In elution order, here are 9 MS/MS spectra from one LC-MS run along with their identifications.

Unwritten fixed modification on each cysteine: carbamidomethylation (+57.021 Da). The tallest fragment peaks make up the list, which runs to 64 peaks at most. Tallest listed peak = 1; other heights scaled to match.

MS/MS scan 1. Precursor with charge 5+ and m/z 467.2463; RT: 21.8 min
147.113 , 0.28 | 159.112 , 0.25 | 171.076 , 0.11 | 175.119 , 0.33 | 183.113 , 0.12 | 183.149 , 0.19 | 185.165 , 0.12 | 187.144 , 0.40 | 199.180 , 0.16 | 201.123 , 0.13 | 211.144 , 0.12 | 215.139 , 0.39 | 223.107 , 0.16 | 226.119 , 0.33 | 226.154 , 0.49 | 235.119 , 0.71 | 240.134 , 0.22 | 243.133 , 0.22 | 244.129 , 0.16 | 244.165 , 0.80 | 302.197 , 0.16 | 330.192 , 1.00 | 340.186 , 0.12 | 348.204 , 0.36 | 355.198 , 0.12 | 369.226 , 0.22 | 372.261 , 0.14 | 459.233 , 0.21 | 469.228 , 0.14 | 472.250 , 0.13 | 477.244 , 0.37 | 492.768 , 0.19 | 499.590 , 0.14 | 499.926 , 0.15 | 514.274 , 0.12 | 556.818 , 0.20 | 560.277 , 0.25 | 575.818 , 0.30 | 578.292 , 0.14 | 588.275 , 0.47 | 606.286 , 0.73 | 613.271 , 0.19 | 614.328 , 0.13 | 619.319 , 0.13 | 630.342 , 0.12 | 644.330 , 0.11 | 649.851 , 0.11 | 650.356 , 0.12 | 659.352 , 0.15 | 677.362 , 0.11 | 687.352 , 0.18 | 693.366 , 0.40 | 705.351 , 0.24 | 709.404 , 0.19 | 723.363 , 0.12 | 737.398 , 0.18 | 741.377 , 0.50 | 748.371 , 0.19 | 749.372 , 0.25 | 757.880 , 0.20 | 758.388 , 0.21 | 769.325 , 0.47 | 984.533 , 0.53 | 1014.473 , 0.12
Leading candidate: HPIEEVLESADKPKEEEKPK
Probability: 99%
Lower-ranked matches: none in contention
Mass error: -0.3 ppm
From protein: Calnexin (MMYC01_207645, A0A175VV02)
Protein positions: 441-460
Marked peaks:
m/z 330.192: b3-H2O+
m/z 244.165: y2+
m/z 606.286: b5+
m/z 235.119: b2+
m/z 984.533: y8+
m/z 741.377: y6-H2O+
m/z 226.154: y2-H2O+
m/z 588.275: b5-H2O+
m/z 693.366: y12++
m/z 215.139: int. IE-CO
m/z 477.244: b4+
m/z 348.204: b3+
m/z 147.113: y1+
m/z 749.372: y13-NH3++
m/z 705.351: b6+
m/z 243.133: int. IE
m/z 758.388: y13++ iso1
m/z 459.233: b4-H2O+
m/z 556.818: y9++
m/z 757.880: y13++
m/z 183.149: int. PI-CO
m/z 492.768: y8++
m/z 687.352: b6-H2O+
m/z 244.129: int. DK
m/z 469.228: int. PIEE
m/z 372.261: y3+
m/z 578.292: a5+
m/z 614.328: y10++
m/z 619.319: y16+++
m/z 211.144: int. PI
m/z 723.363: b13++
m/z 355.198: int. PKE
m/z 650.356: y11++ iso1
m/z 340.186: int. PIE
m/z 630.342: y5+
m/z 649.851: y11++
m/z 677.362: a6+

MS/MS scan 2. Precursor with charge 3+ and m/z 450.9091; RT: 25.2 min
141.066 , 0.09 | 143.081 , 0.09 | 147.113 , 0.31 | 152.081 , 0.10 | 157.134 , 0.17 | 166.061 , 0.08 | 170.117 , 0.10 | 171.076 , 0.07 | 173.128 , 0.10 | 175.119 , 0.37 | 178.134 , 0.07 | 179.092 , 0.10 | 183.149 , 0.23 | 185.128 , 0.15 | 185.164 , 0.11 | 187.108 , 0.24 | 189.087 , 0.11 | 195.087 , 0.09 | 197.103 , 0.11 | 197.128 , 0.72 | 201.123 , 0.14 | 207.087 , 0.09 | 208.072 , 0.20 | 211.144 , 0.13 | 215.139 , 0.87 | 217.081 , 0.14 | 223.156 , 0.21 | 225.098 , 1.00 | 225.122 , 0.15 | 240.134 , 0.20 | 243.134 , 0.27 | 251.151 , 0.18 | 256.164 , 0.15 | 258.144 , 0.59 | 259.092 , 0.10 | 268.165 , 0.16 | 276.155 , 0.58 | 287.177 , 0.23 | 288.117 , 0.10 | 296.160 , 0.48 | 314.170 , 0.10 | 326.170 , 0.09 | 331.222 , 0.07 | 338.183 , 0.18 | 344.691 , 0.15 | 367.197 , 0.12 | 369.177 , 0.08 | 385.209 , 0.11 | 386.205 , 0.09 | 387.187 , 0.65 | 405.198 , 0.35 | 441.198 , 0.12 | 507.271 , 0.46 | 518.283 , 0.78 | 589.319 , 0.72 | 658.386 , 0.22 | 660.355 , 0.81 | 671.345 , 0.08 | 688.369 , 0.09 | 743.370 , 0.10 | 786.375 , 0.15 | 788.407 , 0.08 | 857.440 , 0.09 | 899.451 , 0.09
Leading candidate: SHIPLDDLERR
Probability: 99%
Lower-ranked matches: none in contention
Mass error: +0.2 ppm
From protein: Choline-sulfatase (MMYC01_200246, A0A175WI42)
Protein positions: 793-803
Marked peaks:
m/z 225.098: b2+
m/z 507.271: y8++
m/z 175.119: y1+
m/z 287.177: y4++
m/z 338.183: b3+
m/z 344.691: y5++
m/z 786.375: y6-NH3+
m/z 441.198: int. PLDD
m/z 197.103: a2+
m/z 688.369: y5+
m/z 899.451: y7-NH3+
m/z 207.087: b2-H2O+
m/z 326.170: int. PLD
m/z 671.345: y5-NH3+
m/z 331.222: y2+
Further peaks fit a co-eluting peptide: ELAALEEK, charge 2, m/z 451.75; its peaks: y1+ 147.113, b2+ 243.134, y2+ 276.155, b3+ 314.170, b4+ 385.209, y3+ 405.198, y4+ 518.283, y5+ 589.319, y6+ 660.355

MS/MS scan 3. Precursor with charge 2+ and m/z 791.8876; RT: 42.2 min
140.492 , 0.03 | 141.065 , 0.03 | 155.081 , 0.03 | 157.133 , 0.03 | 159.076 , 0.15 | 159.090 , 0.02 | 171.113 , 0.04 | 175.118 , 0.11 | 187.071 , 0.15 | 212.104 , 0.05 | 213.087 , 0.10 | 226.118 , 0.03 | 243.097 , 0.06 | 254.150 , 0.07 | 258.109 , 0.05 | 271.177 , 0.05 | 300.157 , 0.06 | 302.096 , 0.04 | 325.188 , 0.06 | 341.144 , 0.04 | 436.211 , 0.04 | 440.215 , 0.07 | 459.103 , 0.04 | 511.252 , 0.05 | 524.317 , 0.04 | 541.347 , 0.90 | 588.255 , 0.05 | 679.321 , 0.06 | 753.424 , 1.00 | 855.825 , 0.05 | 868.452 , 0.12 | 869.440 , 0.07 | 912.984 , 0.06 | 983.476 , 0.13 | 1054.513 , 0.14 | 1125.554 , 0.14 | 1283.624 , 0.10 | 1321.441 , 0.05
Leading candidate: DALGTAADDPDGPVIR
Probability: 98%
Lower-ranked matches: none in contention
Mass error: -1.8 ppm
From protein: Delta-aminolevulinic acid dehydratase (MMYC01_203236, A0A175W8J1)
Protein positions: 141-156
Marked peaks:
m/z 753.424: y7+
m/z 541.347: y5+
m/z 159.076: a2+
m/z 187.071: b2+
m/z 1054.513: y10+
m/z 1125.554: y11+
m/z 983.476: y9+
m/z 868.452: y8+
m/z 175.118: y1+
m/z 213.087: int. DP
m/z 1283.624: y13+
m/z 254.150: int. GPV
m/z 440.215: b5-H2O+
m/z 300.157: b3+
m/z 271.177: y2-NH3+
m/z 258.109: int. AAD
m/z 511.252: b6-H2O+
m/z 524.317: y5-NH3+
m/z 302.096: int. ADD
m/z 171.113: int. LG
m/z 155.081: int. GP

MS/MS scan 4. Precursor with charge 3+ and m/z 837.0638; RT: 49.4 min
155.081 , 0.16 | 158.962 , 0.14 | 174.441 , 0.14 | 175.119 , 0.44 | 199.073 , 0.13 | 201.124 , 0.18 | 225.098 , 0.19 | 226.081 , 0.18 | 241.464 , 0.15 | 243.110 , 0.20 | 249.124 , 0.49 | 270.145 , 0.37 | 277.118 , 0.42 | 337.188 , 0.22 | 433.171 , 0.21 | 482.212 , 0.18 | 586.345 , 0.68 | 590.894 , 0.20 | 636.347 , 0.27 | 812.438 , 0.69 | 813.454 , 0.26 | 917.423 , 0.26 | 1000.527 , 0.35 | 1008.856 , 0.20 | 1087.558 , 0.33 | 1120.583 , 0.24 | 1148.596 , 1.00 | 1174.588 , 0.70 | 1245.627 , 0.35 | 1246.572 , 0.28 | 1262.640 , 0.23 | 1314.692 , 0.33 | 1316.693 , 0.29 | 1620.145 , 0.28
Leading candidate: FESSILGSEADQASSSTPEPWKR
Probability: 90%
Lower-ranked matches: none in contention
Mass error: -2.9 ppm
From protein: Nucleoporin NUP82 (MMYC01_209799, A0A175VPS7)
Protein positions: 787-809
Marked peaks:
m/z 1174.588: y10+
m/z 812.438: y6+
m/z 586.345: y4+
m/z 249.124: a2+
m/z 175.119: y1+
m/z 277.118: b2+
m/z 1245.627: y11+
m/z 1000.527: y8+
m/z 1087.558: y9+
m/z 1246.572: b12-H2O+
m/z 433.171: b4-H2O+
m/z 201.124: int. SI

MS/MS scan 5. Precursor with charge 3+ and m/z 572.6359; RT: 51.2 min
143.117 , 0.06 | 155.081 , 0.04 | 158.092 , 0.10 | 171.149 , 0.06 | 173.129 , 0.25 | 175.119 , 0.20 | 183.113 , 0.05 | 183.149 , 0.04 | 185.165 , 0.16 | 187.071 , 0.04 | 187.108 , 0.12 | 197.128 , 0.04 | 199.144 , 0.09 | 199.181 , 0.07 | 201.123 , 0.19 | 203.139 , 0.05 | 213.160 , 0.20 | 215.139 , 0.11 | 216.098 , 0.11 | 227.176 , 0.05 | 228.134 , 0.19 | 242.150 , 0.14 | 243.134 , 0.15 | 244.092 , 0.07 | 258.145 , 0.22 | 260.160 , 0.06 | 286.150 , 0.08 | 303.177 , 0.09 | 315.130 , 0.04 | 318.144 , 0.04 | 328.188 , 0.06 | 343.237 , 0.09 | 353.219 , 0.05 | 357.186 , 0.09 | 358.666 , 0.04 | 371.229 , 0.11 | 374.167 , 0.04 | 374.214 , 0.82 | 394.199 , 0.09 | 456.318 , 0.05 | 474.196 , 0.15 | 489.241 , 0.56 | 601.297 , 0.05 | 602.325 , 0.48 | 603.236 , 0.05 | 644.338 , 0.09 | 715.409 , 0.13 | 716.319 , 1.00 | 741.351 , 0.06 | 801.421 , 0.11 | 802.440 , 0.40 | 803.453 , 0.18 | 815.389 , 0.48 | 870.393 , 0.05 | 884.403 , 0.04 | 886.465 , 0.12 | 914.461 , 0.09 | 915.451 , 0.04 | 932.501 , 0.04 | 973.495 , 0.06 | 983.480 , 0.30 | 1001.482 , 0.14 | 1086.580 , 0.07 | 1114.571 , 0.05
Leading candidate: LESRDDVVSLLDAGAR
Probability: 99%
Lower-ranked matches: none in contention
Mass error: +0.5 ppm
From protein: Histidine biosynthesis trifunctional protein (MMYC01_200624, A0A175WIR1)
Protein positions: 69-84
Marked peaks:
m/z 716.319: b6+
m/z 374.214: y4+
m/z 489.241: y5+
m/z 602.325: y6+
m/z 815.389: b7+
m/z 802.440: y8+
m/z 983.480: b9-H2O+
m/z 173.129: int. SL-CO
m/z 175.119: y1+
m/z 201.123: int. SL
m/z 474.196: int. SRDD
m/z 243.134: b2+
m/z 1001.482: b9+
m/z 715.409: y7+
m/z 187.108: int. VS
m/z 886.465: a8+
m/z 215.139: a2+
m/z 158.092: y1-NH3+
m/z 303.177: y3+
m/z 914.461: b8+
m/z 199.144: int. VV
m/z 357.186: y4-NH3+
m/z 286.150: y3-NH3+
m/z 244.092: int. DAG
m/z 1086.580: a10+
m/z 199.181: int. LL-CO
m/z 973.495: a9+
m/z 171.149: int. VV-CO
m/z 183.113: int. SL-H2O
m/z 1114.571: b10+
m/z 227.176: int. LL
m/z 601.297: b5+
m/z 187.071: int. DA
m/z 358.666: b6++
m/z 315.130: int. DAGA

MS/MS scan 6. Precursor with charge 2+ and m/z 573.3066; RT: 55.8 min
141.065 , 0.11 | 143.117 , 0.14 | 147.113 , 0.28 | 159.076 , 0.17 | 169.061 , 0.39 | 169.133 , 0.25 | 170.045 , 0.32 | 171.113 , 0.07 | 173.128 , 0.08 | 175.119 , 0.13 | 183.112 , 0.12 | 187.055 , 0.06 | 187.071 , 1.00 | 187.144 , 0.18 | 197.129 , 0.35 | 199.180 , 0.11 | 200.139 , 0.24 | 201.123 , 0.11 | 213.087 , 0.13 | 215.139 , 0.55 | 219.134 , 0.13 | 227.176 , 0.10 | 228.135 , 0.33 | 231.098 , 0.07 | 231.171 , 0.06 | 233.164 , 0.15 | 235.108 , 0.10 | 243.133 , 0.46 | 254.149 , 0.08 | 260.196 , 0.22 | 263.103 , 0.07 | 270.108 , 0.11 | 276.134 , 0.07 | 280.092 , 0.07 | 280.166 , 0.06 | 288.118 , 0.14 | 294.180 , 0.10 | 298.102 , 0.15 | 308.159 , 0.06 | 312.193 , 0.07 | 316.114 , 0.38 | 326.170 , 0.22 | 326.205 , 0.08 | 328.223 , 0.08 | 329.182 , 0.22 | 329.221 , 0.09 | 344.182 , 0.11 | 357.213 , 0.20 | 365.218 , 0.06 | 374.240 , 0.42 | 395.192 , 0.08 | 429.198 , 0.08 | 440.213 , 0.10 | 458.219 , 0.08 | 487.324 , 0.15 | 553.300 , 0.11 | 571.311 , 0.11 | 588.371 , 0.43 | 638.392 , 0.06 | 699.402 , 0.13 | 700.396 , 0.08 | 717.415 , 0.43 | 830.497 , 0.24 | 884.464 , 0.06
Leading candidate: (+42.01)-SGEIETLNLK
Probability: 99%
Lower-ranked matches: none in contention
Mass error: +0.9 ppm
From protein: Eukaryotic translation initiation factor eIF-1 (MMYC01_200812, A0A175WGC2)
Protein positions: 2-11
Marked peaks:
m/z 187.071: b2+
m/z 215.139: int. TL
m/z 243.133: int. EI
m/z 588.371: y5+
m/z 717.415: y6+
m/z 374.240: y3+
m/z 169.061: b2-H2O+
m/z 316.114: b3+
m/z 197.129: int. TL-H2O
m/z 228.135: int. LN
m/z 147.113: y1+
m/z 200.139: int. LN-CO
m/z 830.497: y7+
m/z 260.196: y2+
m/z 329.182: int. TLN
m/z 326.170: int. IET-H2O
m/z 357.213: y3-NH3+
m/z 187.144: int. TL-CO
m/z 159.076: a2+
m/z 487.324: y4+
m/z 298.102: b3-H2O+
m/z 288.118: a3+
m/z 213.087: int. ET-H2O
m/z 699.402: y6-H2O+
m/z 344.182: int. IET
m/z 429.198: b4+
m/z 231.098: int. ET

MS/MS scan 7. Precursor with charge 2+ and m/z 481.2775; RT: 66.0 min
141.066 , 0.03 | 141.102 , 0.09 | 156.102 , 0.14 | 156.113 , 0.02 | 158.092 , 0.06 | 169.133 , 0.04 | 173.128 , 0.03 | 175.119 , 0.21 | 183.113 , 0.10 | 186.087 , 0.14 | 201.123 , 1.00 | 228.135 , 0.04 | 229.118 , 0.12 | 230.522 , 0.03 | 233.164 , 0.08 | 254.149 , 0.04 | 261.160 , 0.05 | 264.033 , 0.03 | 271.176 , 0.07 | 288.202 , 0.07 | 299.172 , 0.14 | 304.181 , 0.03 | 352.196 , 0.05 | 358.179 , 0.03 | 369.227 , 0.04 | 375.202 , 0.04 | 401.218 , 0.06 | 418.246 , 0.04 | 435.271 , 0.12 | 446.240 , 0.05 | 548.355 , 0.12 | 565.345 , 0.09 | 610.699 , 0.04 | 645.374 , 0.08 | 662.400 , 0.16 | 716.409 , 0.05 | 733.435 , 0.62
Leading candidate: DIANLFIR
Probability: 99%
Lower-ranked matches: none in contention
Mass error: +1.2 ppm
From protein: Methylenetetrahydrofolate reductase 1 (MMYC01_204394, A0A175W7M4)
Protein positions: 384-391
Marked peaks:
m/z 201.123: a2+
m/z 733.435: y6+
m/z 175.119: y1+
m/z 662.400: y5+
m/z 299.172: int. IAN
m/z 186.087: int. AN
m/z 548.355: y4+
m/z 229.118: b2+
m/z 435.271: y3+
m/z 645.374: y5-NH3+
m/z 233.164: int. LF-CO
m/z 288.202: y2+
m/z 271.176: y2-NH3+
m/z 158.092: y1-NH3+
m/z 446.240: int. ANLF
m/z 261.160: int. LF
m/z 716.409: y6-NH3+
m/z 418.246: y3-NH3+
m/z 228.135: int. NL
m/z 375.202: int. NLF

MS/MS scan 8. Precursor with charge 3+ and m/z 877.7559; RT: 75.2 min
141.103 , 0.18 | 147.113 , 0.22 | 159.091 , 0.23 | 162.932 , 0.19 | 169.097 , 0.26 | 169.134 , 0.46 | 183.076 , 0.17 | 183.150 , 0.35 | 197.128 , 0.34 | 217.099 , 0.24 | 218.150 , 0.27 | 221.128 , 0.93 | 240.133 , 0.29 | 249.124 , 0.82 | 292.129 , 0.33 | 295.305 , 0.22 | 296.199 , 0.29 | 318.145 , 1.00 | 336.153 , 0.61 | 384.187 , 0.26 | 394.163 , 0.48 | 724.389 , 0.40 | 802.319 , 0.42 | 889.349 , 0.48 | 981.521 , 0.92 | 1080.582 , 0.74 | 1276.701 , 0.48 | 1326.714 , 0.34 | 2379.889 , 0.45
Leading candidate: TFSMPAAGSESSDSPVVGTVTEYLAK
Probability: 90%
Lower-ranked matches: none in contention
Mass error: +1.4 ppm
From protein: Rho-GTPase-activating protein 8 (MMYC01_205592, A0A175W3Z8)
Protein positions: 306-331
Marked peaks:
m/z 318.145: b3-H2O+
m/z 221.128: a2+
m/z 981.521: y9+
m/z 249.124: b2+
m/z 1080.582: y10+
m/z 336.153: b3+
m/z 394.163: int. TEY
m/z 1276.701: y12+
m/z 169.134: int. PV-CO
m/z 724.389: y6+
m/z 197.128: int. PV
m/z 240.133: int. PAA
m/z 296.199: int. PVV
m/z 218.150: y2+
m/z 169.097: int. PA
m/z 384.187: int. PAAGS
m/z 147.113: y1+
m/z 141.103: int. PA-CO

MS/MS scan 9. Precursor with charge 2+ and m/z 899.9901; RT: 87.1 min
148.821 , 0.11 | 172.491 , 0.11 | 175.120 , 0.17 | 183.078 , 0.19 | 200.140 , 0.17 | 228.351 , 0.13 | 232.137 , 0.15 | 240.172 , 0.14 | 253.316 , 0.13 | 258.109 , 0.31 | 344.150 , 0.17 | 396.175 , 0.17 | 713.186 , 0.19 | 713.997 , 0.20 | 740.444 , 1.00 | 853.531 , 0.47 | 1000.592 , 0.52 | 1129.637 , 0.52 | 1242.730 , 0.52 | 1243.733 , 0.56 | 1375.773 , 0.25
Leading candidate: EAEQVIEFLGPIIGQR
Probability: 90%
Lower-ranked matches: none in contention
Mass error: +1.7 ppm
From protein: TBP-associated factor 6 (MMYC01_207802, A0A175VWR7)
Protein positions: 431-446
Marked peaks:
m/z 740.444: y7+
m/z 1243.733: y11+ iso1
m/z 1242.730: y11+
m/z 1000.592: y9+
m/z 1129.637: y10+
m/z 853.531: y8+
m/z 258.109: int. EQ
m/z 183.078: b2-H2O+
m/z 175.120: y1+

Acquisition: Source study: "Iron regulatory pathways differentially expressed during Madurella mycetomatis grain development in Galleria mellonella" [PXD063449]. The sample was prepared from Madurella mycetomatis. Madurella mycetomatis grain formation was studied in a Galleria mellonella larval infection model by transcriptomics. Mycelia grown 7 days in iron-deplete medium, ground in liquid nitrogen, SDS lysis, FASP tryptic digest; 250 ng peptides on Dionex RSLCnano with Q Exactive, 2 h 13 min gradient, Top15 DDA; Proteome Discoverer search. Recorded for this sample: strain: MM55; material: mycelia; treatment: iron limitation; time: 7 days; medium: iron-deplete yeast nitrogen base with glucose and glutamine, pH 6.5; extract: SDS lysate, FASP tryptic digest. The proteins had been digested by trypsin. Mass spectrometer: Q Exactive. Fragmentation method: HCD.